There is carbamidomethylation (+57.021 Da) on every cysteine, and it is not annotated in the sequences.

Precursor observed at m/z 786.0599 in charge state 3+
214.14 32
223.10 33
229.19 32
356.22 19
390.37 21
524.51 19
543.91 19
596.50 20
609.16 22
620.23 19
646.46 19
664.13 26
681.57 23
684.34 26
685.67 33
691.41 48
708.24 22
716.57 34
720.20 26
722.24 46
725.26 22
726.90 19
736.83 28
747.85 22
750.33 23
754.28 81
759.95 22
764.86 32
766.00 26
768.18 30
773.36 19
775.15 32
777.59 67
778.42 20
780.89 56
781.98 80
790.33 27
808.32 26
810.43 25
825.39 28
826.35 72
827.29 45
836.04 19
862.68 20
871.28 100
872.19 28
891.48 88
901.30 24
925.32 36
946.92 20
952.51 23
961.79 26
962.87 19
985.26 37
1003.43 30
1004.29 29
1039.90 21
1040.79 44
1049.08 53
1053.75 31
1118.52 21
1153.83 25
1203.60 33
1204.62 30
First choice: SYTPVREISAVNNVN(+0.98)DGNLHR
Reliability: 75%
Could also be: SYTPVREISAVNNVNDGN(+0.98)LHR [10%]
Organism: Caenorhabditis elegans | Precursor neutral mass: 2355.158 Da
Assignments under the best match: 596.50 is y5, 356.22 is y6^2, 826.35 is y7, 925.32 is y8, 1003.43 is y18^2, 1053.75 is y19^2, 1203.60 is b11, 716.57 is b13^2, 808.32 is y7-H2O, 543.91 is b10-H2O^2, 223.10 is a2, 827.29 is y7+i, 1204.62 is b11+i

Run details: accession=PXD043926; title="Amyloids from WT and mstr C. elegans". Derived from Caenorhabditis elegans. Sample conditions: strain: N2; genotype: wild type; material: whole worms; time: young adult; extract: amyloid enrichment (water-recovered, NaCl-precipitated insoluble fraction). Proteolytic enzyme: trypsin. MS instrument: Orbitrap Fusion Lumos | fragmentation: HCD. Fragments were measured at unit resolution, so match them within 0.5 m/z.